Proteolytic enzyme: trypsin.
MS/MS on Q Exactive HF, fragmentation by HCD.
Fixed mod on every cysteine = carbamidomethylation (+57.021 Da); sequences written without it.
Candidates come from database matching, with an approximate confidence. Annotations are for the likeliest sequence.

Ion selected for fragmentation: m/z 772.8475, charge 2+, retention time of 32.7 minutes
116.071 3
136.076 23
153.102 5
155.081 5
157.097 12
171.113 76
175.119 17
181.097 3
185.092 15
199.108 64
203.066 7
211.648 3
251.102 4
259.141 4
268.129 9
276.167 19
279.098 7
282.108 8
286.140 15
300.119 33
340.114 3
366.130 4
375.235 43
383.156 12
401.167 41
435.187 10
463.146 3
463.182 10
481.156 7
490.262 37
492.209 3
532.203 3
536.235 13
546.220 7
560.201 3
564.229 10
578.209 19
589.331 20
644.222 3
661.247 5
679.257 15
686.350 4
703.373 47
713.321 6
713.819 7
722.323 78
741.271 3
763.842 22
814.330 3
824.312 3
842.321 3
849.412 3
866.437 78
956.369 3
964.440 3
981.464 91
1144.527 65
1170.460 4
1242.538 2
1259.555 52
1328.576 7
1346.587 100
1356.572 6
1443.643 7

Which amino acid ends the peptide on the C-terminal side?
It is arginine (R).

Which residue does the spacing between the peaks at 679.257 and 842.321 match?
That is a gap of 163.064, so it matches tyrosine (Y) (residue mass 163.063).

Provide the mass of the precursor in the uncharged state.
Applying (m/z − 1.00728) × 2 yields 1543.680 Da.

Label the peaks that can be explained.
1346.59 y11, 981.46 y8, 722.32 y12²⁺, 866.44 y7, 171.11 a2, 1144.53 y9, 199.11 b2, 1259.56 y10, 703.37 y6, 375.24 y3, 401.17 b4, 490.26 y4, 300.12 internal PSD, 136.08 Imm-Y, 763.84 parent-H2O²⁺, 589.33 y5, 578.21 internal PSDYD, 276.17 y2, 175.12 y1, 185.09 internal PS, 286.14 b3, 679.26 b6, 536.24 a5, 383.16 b4-H2O, 157.10 internal PS-CO, 564.23 b5, 463.18 internal PSDY, 268.13 b3-H2O, 282.11 internal PSD-H2O, 1328.58 y11-H2O, 1443.64 y12, 203.07 internal SD, 481.16 internal SDYD, 279.10 internal DY, 713.82 y12-H2O²⁺ iso1, 546.22 b5-H2O, 713.32 y12-H2O²⁺, 661.25 b6-H2O, 259.14 y2-NH3, 366.13 internal SDY, 1170.46 b10, 686.35 y6-NH3, 251.10 internal DY-CO, 492.21 internal DYNV, 814.33 a7, 181.10 b2-H2O, 842.32 b7, 964.44 y8-NH3, 956.37 b8, 824.31 b7-H2O, 741.27 internal PSDYDY, 849.41 y7-NH3, 1242.54 y10-NH3

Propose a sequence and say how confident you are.
TPSDYDYNVDVTR (confidence 99%)